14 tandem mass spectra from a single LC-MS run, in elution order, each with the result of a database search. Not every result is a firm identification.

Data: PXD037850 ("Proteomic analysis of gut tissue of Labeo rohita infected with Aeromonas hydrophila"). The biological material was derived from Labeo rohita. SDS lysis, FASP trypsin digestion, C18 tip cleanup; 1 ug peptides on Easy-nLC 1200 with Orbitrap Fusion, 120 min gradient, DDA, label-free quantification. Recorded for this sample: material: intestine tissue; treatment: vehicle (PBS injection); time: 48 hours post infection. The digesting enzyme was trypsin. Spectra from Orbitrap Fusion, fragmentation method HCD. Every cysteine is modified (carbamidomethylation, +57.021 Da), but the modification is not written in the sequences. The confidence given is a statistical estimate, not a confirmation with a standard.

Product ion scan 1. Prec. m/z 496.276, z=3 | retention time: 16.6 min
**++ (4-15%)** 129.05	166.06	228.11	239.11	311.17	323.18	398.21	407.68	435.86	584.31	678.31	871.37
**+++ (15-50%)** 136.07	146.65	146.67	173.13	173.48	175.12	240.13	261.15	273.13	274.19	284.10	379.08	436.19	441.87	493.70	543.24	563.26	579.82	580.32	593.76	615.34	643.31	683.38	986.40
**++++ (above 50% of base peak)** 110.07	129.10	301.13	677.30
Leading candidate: EKAPGAHLVSVHNK
Confidence: 0.90
Molecular formula: C65H107N21O19
Matched intensity: 30%
Bond coverage: 6 of 13
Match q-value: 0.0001
Observed mass: 1485.806 Da
Peak annotations: 261.15 [y2], 398.21 [y3], 584.31 [y5], 683.38 [y6], 579.82 [y11^2], 615.34 [y12^2], 129.10 [y1-H2O], 240.13 [b2-H2O], 311.17 [b3-H2O], 110.07 [imm. H], 580.32 [y11^2+i]

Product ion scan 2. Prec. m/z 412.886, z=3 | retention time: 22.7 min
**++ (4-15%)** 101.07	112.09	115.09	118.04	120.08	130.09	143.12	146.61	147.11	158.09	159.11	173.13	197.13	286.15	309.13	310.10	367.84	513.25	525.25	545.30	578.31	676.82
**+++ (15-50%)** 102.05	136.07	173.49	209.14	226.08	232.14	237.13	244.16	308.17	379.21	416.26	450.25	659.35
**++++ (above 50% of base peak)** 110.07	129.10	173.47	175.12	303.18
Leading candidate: HVAAAQNELAGR
Confidence: 0.99
Molecular formula: C51H85N19O17
Matched intensity: 57%
Bond coverage: 10 of 11
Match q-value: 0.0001
Observed mass: 1235.636 Da
Peak annotations: 175.12 [y1], 232.14 [y2], 303.18 [y3], 416.26 [y4], 545.30 [y5], 659.35 [y6], 237.13 [b2], 308.17 [b3], 379.21 [b4], 450.25 [b5], 578.31 [b6], 158.09 [y1-NH3], 286.15 [y3-NH3], 209.14 [a2], 101.07 [imm. Q], 102.05 [imm. E], 110.07 [imm. H], 112.09 [imm. R-NH3]

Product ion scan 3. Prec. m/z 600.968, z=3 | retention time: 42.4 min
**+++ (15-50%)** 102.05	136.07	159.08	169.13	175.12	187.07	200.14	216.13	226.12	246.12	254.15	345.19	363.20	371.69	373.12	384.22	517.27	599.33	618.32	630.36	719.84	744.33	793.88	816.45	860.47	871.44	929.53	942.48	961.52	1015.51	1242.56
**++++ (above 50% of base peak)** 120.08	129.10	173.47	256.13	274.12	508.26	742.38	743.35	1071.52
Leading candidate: SKFPVGVDDISSEHQR
Confidence: 0.90
Molecular formula: C77H121N23O27
Matched intensity: 20%
Bond coverage: 4 of 15
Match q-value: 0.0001
Observed mass: 1799.882 Da
Peak annotations: 175.12 [y1], 1242.56 [y11], 719.84 [y13^2], 216.13 [b2], 363.20 [b3], 345.19 [b3-H2O], 254.15 [internal PVG], 102.05 [imm. E], 120.08 [imm. F]

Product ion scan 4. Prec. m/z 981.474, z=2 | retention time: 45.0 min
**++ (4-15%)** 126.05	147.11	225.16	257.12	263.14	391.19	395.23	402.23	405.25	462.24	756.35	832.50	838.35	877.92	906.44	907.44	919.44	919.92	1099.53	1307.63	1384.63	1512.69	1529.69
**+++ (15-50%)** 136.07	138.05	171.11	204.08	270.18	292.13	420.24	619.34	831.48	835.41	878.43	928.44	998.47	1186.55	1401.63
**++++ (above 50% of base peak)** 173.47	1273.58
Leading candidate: VAVYQQSSTYSEAQSSVK
Confidence: 0.99
Molecular formula: C84H132N22O32
Matched intensity: 51%
Bond coverage: 12 of 17
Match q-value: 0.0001
Observed mass: 1960.933 Da
Peak annotations: 147.11 [y1], 420.24 [y4], 619.34 [y6], 835.41 [y8], 998.47 [y9], 1099.53 [y10], 1186.55 [y11], 1273.58 [y12], 1401.63 [y13], 1529.69 [y14], 171.11 [b2], 270.18 [b3], 402.23 [y4-H2O], 1384.63 [y13-NH3], 1512.69 [y14-NH3], 756.35 [y14-H2O^2], 257.12 [internal QQ], 263.14 [internal VY], 292.13 [internal YQ], 136.07 [imm. Y]

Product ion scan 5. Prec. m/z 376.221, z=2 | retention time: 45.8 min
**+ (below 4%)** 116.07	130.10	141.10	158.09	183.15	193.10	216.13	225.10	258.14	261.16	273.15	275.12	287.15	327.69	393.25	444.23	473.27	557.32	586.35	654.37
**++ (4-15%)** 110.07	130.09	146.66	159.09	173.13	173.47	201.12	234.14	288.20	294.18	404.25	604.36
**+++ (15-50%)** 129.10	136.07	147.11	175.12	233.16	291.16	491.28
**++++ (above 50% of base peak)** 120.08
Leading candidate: FLSLGSK
Confidence: 0.99
Molecular formula: C35H58N8O10
Matched intensity: 70%
Bond coverage: 6 of 6
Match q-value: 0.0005
Observed mass: 750.427 Da
Peak annotations: 147.11 [y1], 234.14 [y2], 291.16 [y3], 404.25 [y4], 491.28 [y5], 604.36 [y6], 261.16 [b2], 129.10 [y1-H2O], 130.09 [y1-NH3], 216.13 [y2-H2O], 273.15 [y3-H2O], 473.27 [y5-H2O], 586.35 [y6-H2O], 233.16 [a2], 173.13 [internal LS-CO], 201.12 [internal LS], 258.14 [internal SLG], 120.08 [imm. F]

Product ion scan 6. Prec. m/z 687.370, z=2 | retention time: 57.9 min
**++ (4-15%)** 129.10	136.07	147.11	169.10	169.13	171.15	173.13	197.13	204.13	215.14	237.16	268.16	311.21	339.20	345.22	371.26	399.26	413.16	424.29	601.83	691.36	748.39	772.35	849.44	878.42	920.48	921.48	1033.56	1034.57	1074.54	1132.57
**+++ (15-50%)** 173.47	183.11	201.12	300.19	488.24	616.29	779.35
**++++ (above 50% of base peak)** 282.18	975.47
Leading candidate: VTVVPVYPDAEGK
Confidence: 0.99
Molecular formula: C63H100N14O20
Matched intensity: 70%
Bond coverage: 8 of 12
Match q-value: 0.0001
Observed mass: 1372.725 Da
Peak annotations: 147.11 [y1], 204.13 [y2], 616.29 [y6], 779.35 [y7], 878.42 [y8], 975.47 [y9], 488.24 [y9^2], 1074.54 [y10], 201.12 [b2], 300.19 [b3], 399.26 [b4], 129.10 [y1-H2O], 183.11 [b2-H2O], 282.18 [b3-H2O], 173.13 [a2], 371.26 [a4], 169.13 [internal VP-CO], 197.13 [internal VP], 413.16 [internal PDAE], 136.07 [imm. Y]

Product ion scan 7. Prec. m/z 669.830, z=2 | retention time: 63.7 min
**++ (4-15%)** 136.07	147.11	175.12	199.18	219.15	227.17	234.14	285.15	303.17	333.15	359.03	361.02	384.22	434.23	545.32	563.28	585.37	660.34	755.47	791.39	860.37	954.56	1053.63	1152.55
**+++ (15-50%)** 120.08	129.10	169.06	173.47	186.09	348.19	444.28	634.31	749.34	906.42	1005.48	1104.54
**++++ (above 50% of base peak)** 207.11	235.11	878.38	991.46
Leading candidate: SFLLEDAETASR
Confidence: 0.99
Molecular formula: C57H91N15O22
Matched intensity: 62%
Bond coverage: 8 of 11
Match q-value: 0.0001
Observed mass: 1337.645 Da
Peak annotations: 175.12 [y1], 434.23 [y4], 563.28 [y5], 634.31 [y6], 749.34 [y7], 878.38 [y8], 991.46 [y9], 1104.54 [y10], 235.11 [b2], 348.19 [b3], 860.37 [y8-H2O], 207.11 [a2], 199.18 [internal LL-CO], 227.17 [internal LL], 120.08 [imm. F]
Apparently also in the isolation window: GQFVDMDTPLSK [z=2] - 147.11 [y1], 186.09 [b2], 234.14 [y2], 333.15 [b3], 444.28 [y4], 545.32 [y5], 791.39 [y7], 906.42 [y8], 1005.48 [y9], 1152.55 [y10]

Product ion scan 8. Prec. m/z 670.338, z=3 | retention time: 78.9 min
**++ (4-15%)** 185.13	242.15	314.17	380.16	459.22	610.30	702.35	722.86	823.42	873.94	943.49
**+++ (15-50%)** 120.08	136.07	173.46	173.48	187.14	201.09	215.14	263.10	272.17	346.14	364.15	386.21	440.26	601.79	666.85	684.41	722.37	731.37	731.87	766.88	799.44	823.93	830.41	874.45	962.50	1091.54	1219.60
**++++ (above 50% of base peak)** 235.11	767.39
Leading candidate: DFTLAELQEYDGLKNPR
Confidence: 0.99
Molecular formula: C89H137N23O30
Matched intensity: 82%
Bond coverage: 12 of 16
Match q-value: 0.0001
Observed mass: 2007.992 Da
Peak annotations: 272.17 [y2], 386.21 [y3], 684.41 [y6], 799.44 [y7], 962.50 [y8], 1091.54 [y9], 1219.60 [y10], 610.30 [y10^2], 666.85 [y11^2], 731.37 [y12^2], 766.88 [y13^2], 823.42 [y14^2], 873.94 [y15^2], 263.10 [b2], 364.15 [b3], 601.79 [y10-NH3^2], 346.14 [b3-H2O], 459.22 [b4-H2O], 235.11 [a2], 185.13 [internal LA], 187.14 [internal TL-CO], 201.09 [internal AE], 215.14 [internal TL], 242.15 [internal LQ], 314.17 [internal LAE], 120.08 [imm. F], 136.07 [imm. Y], 731.87 [y12^2+i], 767.39 [y13^2+i], 823.93 [y14^2+i], 874.45 [y15^2+i]

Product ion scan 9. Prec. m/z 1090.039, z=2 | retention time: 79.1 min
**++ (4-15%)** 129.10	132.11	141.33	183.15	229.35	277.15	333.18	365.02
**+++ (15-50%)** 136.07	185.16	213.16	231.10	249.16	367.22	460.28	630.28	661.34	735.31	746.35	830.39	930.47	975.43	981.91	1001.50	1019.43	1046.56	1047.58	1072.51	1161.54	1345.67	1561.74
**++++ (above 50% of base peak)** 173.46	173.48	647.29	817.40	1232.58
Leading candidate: IVYGGGASEIACALAVNEAADK
Confidence: 0.90
Molecular formula: C93H151N25O33S
Matched intensity: 54%
Bond coverage: 11 of 21
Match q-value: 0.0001
Observed mass: 2178.063 Da
Peak annotations: 333.18 [y3], 647.29 [y6], 746.35 [y7], 817.40 [y8], 930.47 [y9], 1001.50 [y10], 1161.54 [y11], 1232.58 [y12], 1345.67 [y13], 1561.74 [y15], 213.16 [b2], 129.10 [y1-H2O], 630.28 [y6-NH3], 975.43 [y20-NH3^2], 185.16 [a2], 136.07 [imm. Y]

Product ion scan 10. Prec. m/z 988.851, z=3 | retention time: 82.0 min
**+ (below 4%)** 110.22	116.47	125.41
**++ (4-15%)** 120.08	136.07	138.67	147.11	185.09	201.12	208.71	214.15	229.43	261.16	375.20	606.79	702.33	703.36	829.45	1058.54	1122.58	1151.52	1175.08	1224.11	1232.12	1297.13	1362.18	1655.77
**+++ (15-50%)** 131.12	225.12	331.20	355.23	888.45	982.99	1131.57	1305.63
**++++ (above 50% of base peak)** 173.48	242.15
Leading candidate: LQIFNSPSLPVIEETHTGISVNAGEPSK
Confidence: 0.90
Molecular formula: C131H210N34O44
Matched intensity: 72%
Bond coverage: 12 of 27
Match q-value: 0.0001
Observed mass: 2963.531 Da
Peak annotations: 147.11 [y1], 331.20 [y3], 702.33 [y7], 888.45 [y9], 1058.54 [y11], 1655.77 [y16], 982.99 [y19^2], 1131.57 [y22^2], 1175.08 [y23^2], 1232.12 [y24^2], 1305.63 [y25^2], 1362.18 [y26^2], 242.15 [b2], 355.23 [b3], 703.36 [b6], 1122.58 [y22-H2O^2], 1297.13 [y25-NH3^2], 225.12 [b2-NH3], 214.15 [a2], 185.09 [internal SP], 201.12 [internal SL], 261.16 [internal IF], 375.20 [internal IFN], 120.08 [imm. F]

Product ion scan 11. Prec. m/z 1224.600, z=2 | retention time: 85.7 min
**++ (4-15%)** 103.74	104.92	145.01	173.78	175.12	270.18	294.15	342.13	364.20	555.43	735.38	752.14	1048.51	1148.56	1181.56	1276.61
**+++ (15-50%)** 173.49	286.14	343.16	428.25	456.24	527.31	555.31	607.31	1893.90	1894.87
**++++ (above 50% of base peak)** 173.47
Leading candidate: GEVGLVPEDYIEVNQAQPFTSR
Confidence: 0.90
Molecular formula: C108H166N28O37
Matched intensity: 51%
Bond coverage: 9 of 21
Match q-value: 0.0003
Observed mass: 2447.185 Da
Peak annotations: 175.12 [y1], 607.31 [y5], 735.38 [y6], 1048.51 [y9], 1276.61 [y11], 1893.90 [y16], 286.14 [b3], 343.16 [b4], 456.24 [b5], 555.31 [b6], 428.25 [a5], 527.31 [a6], 270.18 [internal VGL], 342.13 [internal PED]

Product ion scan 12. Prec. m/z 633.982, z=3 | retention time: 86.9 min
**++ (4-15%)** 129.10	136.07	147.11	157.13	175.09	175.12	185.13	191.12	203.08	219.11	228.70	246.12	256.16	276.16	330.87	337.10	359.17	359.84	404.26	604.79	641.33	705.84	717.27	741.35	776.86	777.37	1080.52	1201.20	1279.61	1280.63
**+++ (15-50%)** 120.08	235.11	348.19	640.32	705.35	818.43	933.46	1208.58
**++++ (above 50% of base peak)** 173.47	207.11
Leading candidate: SFIAAMAGAFDLGEDKTR
Confidence: 0.99
Molecular formula: C83H130N22O27S
Matched intensity: 67%
Bond coverage: 13 of 17
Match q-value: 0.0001
Observed mass: 1898.924 Da
Peak annotations: 175.12 [y1], 276.16 [y2], 404.26 [y3], 705.35 [y6], 818.43 [y7], 933.46 [y8], 1080.52 [y9], 1208.58 [y11], 604.79 [y11^2], 1279.61 [y12], 640.32 [y12^2], 705.84 [y13^2], 741.35 [y14^2], 776.86 [y15^2], 235.11 [b2], 348.19 [b3], 207.11 [a2], 157.13 [internal IA-CO], 175.09 [internal AM-CO], 185.13 [internal IA], 191.12 [internal AF-CO], 203.08 [internal AM], 219.11 [internal AF], 256.16 [internal IAA], 120.08 [imm. F], 777.37 [y15^2+i]

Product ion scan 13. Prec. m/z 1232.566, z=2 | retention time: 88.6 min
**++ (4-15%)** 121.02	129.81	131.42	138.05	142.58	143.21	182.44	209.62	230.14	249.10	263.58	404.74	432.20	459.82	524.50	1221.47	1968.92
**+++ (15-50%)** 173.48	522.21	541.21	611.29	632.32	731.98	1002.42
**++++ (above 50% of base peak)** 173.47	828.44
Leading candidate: (pyro)-QHFSGVSFEYEGDAVPVLSPCR
Confidence: 0.60
Observed mass: 2463.117 Da
Peak annotations: 432.20 [y3], 632.32 [y5], 828.44 [y7], 249.10 [b2], 1002.42 [b9], 522.21 [b5-H2O]

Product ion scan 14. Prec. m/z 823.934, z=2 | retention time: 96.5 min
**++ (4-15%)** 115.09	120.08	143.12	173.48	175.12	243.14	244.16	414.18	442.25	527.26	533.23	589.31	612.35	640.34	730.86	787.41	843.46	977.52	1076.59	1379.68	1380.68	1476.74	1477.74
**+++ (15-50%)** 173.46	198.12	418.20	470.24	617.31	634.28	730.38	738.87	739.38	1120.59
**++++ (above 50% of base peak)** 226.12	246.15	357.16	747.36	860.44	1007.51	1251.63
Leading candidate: GIPQMLFIITDGDAR
Confidence: 0.99
Molecular formula: C73H119N19O22S
Matched intensity: 87%
Bond coverage: 12 of 14
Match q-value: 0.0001
Observed mass: 1645.853 Da
Peak annotations: 175.12 [y1], 246.15 [y2], 418.20 [y4], 533.23 [y5], 634.28 [y6], 747.36 [y7], 860.44 [y8], 1007.51 [y9], 1120.59 [y10], 1251.63 [y11], 1379.68 [y12], 1476.74 [y13], 738.87 [y13^2], 527.26 [b5], 640.34 [b6], 787.41 [b7], 143.12 [a2], 612.35 [a6], 198.12 [internal PQ-CO], 226.12 [internal PQ], 357.16 [internal PQM], 470.24 [internal IPQM], 617.31 [internal PQMLF], 120.08 [imm. F], 739.38 [y13^2+i], 1380.68 [y12+i], 1477.74 [y13+i]